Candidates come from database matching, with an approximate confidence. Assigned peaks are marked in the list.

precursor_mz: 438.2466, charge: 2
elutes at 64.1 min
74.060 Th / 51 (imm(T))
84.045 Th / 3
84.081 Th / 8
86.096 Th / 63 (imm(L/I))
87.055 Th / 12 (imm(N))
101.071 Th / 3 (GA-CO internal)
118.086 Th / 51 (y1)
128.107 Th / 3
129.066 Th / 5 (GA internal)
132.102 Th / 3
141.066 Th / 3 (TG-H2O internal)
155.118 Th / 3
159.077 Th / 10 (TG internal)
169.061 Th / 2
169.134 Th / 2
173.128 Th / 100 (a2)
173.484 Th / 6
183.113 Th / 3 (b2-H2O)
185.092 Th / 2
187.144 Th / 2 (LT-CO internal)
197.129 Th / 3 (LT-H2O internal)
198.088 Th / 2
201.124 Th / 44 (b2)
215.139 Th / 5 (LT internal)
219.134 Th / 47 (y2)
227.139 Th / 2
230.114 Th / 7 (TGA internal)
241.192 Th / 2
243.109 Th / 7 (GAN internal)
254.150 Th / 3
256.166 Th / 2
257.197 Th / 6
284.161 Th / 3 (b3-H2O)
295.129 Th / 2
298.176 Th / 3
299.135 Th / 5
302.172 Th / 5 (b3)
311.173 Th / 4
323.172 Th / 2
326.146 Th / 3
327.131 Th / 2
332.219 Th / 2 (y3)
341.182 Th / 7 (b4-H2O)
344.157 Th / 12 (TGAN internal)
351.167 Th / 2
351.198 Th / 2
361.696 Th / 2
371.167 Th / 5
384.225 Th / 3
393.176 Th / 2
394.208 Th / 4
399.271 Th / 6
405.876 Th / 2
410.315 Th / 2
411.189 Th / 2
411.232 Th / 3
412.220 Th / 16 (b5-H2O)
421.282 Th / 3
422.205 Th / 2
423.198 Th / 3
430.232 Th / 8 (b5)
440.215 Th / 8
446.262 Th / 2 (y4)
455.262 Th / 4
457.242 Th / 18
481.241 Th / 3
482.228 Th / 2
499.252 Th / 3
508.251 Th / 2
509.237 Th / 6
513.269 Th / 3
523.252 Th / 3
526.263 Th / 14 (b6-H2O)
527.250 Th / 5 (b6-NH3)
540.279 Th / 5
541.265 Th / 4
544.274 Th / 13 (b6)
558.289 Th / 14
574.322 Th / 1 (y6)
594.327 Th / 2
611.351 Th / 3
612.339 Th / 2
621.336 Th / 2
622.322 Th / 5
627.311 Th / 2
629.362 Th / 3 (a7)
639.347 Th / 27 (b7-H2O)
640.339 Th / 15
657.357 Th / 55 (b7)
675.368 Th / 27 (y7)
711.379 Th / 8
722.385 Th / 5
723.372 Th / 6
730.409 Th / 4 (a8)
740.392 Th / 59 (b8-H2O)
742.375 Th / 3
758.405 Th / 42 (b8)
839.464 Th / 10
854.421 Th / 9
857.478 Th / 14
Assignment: SLTGANITV
Estimated probability: 0.99
Modifications: none | Mass error: +3.0 ppm | Matched intensity: 73% | Bond coverage: 6 of 8 | Source protein: DNA-dependent metalloprotease SPRTN (SPRTN, Q9H040) | Residues: 143-151 | Species: Homo sapiens | Precursor neutral mass: 874.479 Da

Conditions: The sample under study is from Homo sapiens. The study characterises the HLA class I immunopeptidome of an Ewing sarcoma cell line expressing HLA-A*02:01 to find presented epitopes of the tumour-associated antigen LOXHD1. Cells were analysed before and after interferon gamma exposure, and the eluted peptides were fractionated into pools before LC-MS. Protease digestion: not performed. For these measurements the instrument was Orbitrap Fusion.